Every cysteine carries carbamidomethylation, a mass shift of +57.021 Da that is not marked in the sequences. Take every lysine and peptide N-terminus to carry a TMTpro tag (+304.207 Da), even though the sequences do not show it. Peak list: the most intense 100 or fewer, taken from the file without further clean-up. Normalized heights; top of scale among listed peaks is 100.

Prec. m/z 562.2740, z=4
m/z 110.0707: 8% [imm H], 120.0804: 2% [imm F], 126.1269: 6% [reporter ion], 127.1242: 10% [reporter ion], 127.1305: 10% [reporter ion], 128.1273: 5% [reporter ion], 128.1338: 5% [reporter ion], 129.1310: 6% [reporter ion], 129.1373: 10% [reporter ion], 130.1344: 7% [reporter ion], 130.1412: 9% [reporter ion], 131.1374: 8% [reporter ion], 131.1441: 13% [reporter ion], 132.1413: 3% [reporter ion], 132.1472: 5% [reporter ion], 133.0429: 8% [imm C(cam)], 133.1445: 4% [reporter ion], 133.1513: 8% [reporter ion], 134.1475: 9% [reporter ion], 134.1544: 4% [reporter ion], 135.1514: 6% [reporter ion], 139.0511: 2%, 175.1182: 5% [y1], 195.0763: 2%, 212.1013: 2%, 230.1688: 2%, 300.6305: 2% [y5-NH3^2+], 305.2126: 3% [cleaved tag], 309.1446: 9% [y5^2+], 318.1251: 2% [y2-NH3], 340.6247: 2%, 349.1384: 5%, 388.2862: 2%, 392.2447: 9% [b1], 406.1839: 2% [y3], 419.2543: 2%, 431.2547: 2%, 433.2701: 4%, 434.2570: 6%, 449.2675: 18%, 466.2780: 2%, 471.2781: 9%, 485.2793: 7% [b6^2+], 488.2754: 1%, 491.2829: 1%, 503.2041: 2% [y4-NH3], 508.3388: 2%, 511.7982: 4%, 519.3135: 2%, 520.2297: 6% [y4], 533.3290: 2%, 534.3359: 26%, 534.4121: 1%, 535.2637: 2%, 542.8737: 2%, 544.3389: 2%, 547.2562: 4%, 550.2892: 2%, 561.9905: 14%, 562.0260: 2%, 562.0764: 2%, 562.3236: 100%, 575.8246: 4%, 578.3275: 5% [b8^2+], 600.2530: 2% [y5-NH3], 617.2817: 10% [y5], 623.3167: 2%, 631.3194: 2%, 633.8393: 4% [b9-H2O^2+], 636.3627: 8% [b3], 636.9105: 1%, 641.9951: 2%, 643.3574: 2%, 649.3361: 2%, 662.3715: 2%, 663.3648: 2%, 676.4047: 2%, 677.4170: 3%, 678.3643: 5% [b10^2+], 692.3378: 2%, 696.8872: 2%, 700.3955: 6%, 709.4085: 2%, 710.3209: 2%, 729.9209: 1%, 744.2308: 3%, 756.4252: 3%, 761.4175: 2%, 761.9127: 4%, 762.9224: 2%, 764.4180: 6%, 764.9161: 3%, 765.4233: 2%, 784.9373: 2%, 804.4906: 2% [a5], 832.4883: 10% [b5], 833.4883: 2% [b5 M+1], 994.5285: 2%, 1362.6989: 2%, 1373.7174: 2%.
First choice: SPFPVHVSEACNPNACR (very high, 99%)
PTMs: only the fixed ones
Formula: C89[13C]7H149N27[15N]2O29S2
Calculated monoisotopic mass: 2245.0693 Da
Intensity explained: 45%
Precursor neutral mass: 2245.067 Da

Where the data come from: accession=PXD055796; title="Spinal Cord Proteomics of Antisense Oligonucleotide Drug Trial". Sample organism: Homo sapiens. Sample conditions: run type: fraction series; material: spinal cord tissue; extract: high-pH reversed-phase peptide fraction; fraction: 86. The proteins were cleaved with trypsin. Spectra were acquired by HCD fragmentation; the instrument was Orbitrap Astral.